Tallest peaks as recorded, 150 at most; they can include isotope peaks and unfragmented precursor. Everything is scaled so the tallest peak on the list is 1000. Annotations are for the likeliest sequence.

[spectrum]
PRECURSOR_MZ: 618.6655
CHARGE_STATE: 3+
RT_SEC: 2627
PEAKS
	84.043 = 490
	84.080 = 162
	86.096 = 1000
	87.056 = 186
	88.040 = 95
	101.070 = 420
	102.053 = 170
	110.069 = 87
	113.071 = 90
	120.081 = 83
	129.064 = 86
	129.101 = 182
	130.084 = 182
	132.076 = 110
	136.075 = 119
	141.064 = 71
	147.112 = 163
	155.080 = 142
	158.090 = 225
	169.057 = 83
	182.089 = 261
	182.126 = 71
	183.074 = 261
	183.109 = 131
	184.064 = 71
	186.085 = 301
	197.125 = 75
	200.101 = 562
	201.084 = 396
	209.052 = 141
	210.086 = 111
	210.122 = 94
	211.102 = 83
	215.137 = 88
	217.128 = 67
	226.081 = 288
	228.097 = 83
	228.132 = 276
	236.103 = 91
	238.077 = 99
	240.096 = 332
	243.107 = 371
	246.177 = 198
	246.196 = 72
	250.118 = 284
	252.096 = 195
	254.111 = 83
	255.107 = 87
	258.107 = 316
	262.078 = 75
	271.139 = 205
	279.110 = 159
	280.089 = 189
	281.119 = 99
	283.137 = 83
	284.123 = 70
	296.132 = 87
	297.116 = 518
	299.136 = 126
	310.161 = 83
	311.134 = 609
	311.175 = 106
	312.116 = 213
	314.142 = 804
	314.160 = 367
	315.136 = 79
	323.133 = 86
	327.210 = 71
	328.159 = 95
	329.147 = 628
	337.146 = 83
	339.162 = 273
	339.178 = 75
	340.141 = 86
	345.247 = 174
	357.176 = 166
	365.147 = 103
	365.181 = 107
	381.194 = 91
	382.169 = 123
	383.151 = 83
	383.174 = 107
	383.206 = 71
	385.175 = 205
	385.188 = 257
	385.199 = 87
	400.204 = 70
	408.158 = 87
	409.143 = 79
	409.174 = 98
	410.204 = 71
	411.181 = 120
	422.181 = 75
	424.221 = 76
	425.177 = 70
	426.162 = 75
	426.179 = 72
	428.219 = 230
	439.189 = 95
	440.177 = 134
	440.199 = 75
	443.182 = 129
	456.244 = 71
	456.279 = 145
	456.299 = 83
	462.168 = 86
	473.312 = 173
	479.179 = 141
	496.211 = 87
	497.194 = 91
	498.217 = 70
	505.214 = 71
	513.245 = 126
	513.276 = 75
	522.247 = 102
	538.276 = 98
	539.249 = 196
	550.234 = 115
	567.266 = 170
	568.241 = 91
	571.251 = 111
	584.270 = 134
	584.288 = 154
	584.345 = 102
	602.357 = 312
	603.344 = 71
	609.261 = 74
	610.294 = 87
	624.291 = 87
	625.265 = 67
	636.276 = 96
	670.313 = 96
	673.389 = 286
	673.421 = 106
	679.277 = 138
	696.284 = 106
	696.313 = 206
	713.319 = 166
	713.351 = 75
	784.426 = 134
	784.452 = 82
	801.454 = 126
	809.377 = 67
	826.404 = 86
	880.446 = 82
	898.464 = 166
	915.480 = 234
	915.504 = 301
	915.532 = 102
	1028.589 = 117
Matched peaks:
147.11	y1 +K
246.18	y2 +V
345.25	y3 +V
473.31	y4 +Q
602.36	y5 +E
673.39	y6 +A
801.45	y7 +Q
915.48	y8 +N
1028.59	y9 +L
186.09	b2 +NA
314.14	b3 +Q
385.19	b4 +A
513.25	b5 +Q
584.27	b6 +A
713.32	b7 +E
826.40	b8 +I
129.10	y1-H2O
130.08	y1-NH3
456.28	y4-NH3
584.35	y5-H2O
784.43	y7-NH3
898.46	y8-NH3
169.06	b2-NH3
296.13	b3-H2O
297.12	b3-NH3
496.21	b5-NH3
567.27	b6-NH3
696.28	b7-NH3
809.38	b8-NH3
87.06	a1
158.09	a2
271.14	int AQA
311.13	int QAE-H2O
328.16	int QAQ
329.15	int QAE
339.16	int EQV-H2O
357.18	int EQV
428.22	int AEQV
443.18	int NQAE
456.24	int EQVV
84.04	imm(E-H2O)
84.08	imm(K-NH3)
86.10	imm(L/I)
101.07	imm(Q)
102.05	imm(E)
Call: NAQAQAEILNQAEQVVK (confident)
Modifications: none; Calculated monoisotopic mass: 1852.9643 Da; Matched intensity: 45%; Bond coverage: 15 of 16; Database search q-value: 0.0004; Residues the ladder does not order: N1-A2

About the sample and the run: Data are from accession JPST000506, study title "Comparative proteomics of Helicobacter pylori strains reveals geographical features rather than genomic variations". The sample: organism: Helicobacter pylori. The protease here was trypsin.